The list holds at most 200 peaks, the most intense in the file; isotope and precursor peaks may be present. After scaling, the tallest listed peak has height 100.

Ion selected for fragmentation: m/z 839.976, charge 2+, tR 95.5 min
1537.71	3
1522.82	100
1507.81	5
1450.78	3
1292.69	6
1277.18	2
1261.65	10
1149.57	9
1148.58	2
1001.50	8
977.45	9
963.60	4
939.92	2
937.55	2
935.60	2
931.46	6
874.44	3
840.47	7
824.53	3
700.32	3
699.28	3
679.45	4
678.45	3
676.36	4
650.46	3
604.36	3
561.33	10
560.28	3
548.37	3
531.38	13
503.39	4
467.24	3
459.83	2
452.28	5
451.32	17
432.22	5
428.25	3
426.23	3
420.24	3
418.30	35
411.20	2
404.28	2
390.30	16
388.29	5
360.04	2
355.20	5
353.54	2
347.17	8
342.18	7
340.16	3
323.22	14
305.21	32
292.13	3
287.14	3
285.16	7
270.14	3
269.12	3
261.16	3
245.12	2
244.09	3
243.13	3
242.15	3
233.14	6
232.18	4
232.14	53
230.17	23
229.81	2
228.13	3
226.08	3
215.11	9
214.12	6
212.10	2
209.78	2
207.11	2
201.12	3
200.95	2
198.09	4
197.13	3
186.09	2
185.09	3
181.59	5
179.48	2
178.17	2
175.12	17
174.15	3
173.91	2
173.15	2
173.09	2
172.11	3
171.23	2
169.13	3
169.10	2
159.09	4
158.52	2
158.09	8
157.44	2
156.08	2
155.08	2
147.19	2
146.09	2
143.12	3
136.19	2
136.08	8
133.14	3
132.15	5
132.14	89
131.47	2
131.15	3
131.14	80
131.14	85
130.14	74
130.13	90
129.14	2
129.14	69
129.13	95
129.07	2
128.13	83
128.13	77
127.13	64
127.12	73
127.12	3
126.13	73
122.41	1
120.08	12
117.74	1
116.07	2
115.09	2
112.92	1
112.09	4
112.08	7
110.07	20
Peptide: (tmtpro)-LIFK(tmtpro)NC(triox)ER
Match confidence: 0.85
Mods: a TMTpro tag on the N-terminus, a TMTpro tag on K4 and trioxidation on C6
Molecular formula: C61[13C]14H125N15[15N]4O21S
Calculated monoisotopic mass: 1677.9369 Da
Backbone bonds with an ion: 4 of 7
Protein's organism: Mus musculus
Measured neutral mass: 1677.937 Da
What each peak is:
112.09,R-NH3 immonium
120.08,F immonium
126.13,tag reporter
127.12,tag reporter
127.12,tag reporter
127.13,tag reporter
128.13,tag reporter
128.13,tag reporter
129.13,tag reporter
129.14,tag reporter
129.14,tag reporter
130.13,tag reporter
130.14,tag reporter
131.14,tag reporter
131.14,tag reporter
131.15,tag reporter
132.14,tag reporter
132.15,tag reporter
133.14,tag reporter
158.09,y1-NH3
175.12,y1
287.14,y2-NH3
305.21,cleaved tag
390.30,a1
418.30,b1
503.39,a2
531.38,b2
650.46,a3
678.45,b3
1001.50,y5
1148.58,y6
1261.65,y7

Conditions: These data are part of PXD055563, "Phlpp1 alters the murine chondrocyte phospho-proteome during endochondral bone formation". Sample from Mus musculus. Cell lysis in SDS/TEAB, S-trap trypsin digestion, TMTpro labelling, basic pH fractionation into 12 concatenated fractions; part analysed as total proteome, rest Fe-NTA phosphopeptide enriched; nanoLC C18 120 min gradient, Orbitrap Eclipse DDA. Conditions of this sample: material: chondrocytes; extract: total protein (unenriched); fraction: 12. The digestion used trypsin.